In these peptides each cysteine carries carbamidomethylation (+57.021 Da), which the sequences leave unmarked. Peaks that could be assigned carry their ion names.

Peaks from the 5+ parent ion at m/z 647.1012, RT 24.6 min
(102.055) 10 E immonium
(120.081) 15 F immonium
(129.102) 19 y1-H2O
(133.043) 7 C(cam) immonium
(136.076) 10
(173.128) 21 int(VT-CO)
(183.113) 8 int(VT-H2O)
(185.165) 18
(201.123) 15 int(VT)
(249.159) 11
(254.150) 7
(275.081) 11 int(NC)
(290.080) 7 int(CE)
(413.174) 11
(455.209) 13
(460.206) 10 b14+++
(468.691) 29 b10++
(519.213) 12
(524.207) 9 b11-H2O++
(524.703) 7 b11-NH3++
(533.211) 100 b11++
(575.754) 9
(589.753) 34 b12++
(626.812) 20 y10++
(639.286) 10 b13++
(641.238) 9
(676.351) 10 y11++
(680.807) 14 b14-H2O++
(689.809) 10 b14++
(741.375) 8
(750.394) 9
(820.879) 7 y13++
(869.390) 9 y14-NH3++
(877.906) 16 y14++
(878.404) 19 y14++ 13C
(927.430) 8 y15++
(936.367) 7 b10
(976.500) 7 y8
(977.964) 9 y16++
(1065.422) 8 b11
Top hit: GSHSHGMGGQEIVTVNCEVFENENSKKEK, fairly high
Mods: only the fixed ones | Elemental formula: C133H211N41O49S2 | Share of listed intensity explained: 80% | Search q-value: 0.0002 | Protein's organism: Salmo salar | Observed mass: 3230.470 Da

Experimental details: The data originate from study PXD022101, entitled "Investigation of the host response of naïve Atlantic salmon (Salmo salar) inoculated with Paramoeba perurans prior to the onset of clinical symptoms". Sample origin: Salmo salar. Protein cleavage by trypsin. Mass spectrometer: Q Exactive. Fragmentation method: HCD.